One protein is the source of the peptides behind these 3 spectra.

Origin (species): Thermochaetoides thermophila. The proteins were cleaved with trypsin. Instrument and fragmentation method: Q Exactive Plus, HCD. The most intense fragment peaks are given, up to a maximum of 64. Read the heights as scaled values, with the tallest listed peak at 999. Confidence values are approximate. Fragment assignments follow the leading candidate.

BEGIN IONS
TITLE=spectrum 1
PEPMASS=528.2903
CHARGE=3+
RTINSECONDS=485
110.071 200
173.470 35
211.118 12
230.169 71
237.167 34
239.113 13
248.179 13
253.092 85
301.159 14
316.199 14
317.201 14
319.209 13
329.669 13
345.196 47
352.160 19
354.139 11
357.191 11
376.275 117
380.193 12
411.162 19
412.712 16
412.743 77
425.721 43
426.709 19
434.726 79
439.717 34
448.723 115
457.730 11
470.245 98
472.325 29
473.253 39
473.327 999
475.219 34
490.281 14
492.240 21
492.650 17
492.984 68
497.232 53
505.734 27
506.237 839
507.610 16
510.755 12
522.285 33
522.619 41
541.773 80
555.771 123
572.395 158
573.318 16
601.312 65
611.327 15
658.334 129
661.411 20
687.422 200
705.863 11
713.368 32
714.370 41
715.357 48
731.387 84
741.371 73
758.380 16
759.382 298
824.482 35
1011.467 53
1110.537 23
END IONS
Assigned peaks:
376.28 → y1 +K[TMT6plex]
473.33 → y2 +P
237.17 → y2^2
572.40 → y3 +V
687.42 → y4 +D
824.48 → y5 +H
412.74 → y5^2
345.20 → b1 +[TMT6plex]-D
473.25 → b2 +Q
601.31 → b3 +Q
658.33 → b4 +G
759.38 → b5 +T
448.72 → b6^2 +H
1011.47 → b7 +D
506.24 → b7^2
1110.54 → b8 +V
555.77 → b8^2
611.33 → y9-NH3^2
741.37 → b5-H2O
439.72 → b6-H2O^2
497.23 → b7-H2O^2
317.20 → a1
573.32 → a3
731.39 → a5
522.29 → p-H2O^3
522.62 → p-NH3^3
211.12 → internal TH-CO
239.11 → internal TH
253.09 → internal HD
352.16 → internal HDV
354.14 → internal THD
411.16 → internal GTHD
110.07 → imm(H)
230.17 → tag ion
Proposed sequence: [TMT6plex]-DQQGTHDVPK[TMT6plex] - 99%

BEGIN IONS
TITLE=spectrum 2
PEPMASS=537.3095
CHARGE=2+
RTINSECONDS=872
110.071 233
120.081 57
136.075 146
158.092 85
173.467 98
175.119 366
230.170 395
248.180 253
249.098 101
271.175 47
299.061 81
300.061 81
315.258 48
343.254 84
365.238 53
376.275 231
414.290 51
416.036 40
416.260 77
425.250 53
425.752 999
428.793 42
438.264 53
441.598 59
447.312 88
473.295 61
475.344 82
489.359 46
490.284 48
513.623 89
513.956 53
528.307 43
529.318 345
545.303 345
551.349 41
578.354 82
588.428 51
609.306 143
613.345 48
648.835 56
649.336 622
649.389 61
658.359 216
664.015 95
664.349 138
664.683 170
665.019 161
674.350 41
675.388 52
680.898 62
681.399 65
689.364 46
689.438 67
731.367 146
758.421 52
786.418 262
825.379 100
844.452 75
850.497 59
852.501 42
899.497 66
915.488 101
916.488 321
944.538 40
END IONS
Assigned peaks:
175.12 → y1 +R
416.26 → y3 +QL
545.30 → y4 +E
731.37 → y6 +AD
343.25 → b1 +[TMT6plex]-L
414.29 → b2 +A
529.32 → b3 +D
658.36 → b4 +E
786.42 → b5 +Q
899.50 → b6 +L
158.09 → y1-NH3
271.18 → y2-NH3
315.26 → a1
758.42 → a5
528.31 → p-H2O^2
230.17 → tag ion
Proposed sequence: [TMT6plex]-LADEQLR - 99%

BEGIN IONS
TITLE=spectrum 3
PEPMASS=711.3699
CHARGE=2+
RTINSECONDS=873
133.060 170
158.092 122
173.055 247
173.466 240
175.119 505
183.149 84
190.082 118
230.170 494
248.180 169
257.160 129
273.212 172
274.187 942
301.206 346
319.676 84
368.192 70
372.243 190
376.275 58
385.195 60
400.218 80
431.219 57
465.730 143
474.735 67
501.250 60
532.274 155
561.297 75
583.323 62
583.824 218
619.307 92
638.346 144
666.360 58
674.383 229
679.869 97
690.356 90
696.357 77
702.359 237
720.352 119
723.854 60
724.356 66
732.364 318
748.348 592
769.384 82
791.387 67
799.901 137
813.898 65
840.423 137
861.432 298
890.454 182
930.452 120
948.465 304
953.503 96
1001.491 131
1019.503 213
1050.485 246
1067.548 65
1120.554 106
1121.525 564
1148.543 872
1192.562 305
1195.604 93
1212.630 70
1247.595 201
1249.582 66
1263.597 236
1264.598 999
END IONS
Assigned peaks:
175.12 → y1 +R
274.19 → y2 +V
561.30 → y5 +SAE
674.38 → y6 +L
890.45 → y8 +SE
1050.49 → y9 +C[Carbamidomethyl]
1121.53 → y10 +A
301.21 → b1 +[TMT6plex]-A
372.24 → b2 +A
532.27 → b3 +C[Carbamidomethyl]
619.31 → b4 +S
748.35 → b5 +E
861.43 → b6 +L
948.47 → b7 +S
1019.50 → b8 +A
1148.54 → b9 +E
158.09 → y1-NH3
257.16 → y2-NH3
930.45 → b7-H2O
1001.49 → b8-H2O
273.21 → a1
720.35 → a5
1120.55 → a9
702.36 → p-H2O^2
230.17 → tag ion
Proposed sequence: [TMT6plex]-AAC[Carbamidomethyl]SELSAEVR - 90%

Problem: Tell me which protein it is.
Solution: MOZ protein represents a chromatin-associated acetyltransferase (CTHT_0027070, G0S6W1, Chaetomium thermophilum).

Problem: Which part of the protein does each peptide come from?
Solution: DQQGTHDVPK (110-119), AACSELSAEVR (286-296), LADEQLR (301-307).

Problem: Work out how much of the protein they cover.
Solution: Coverage = 28/453 residues = 6%.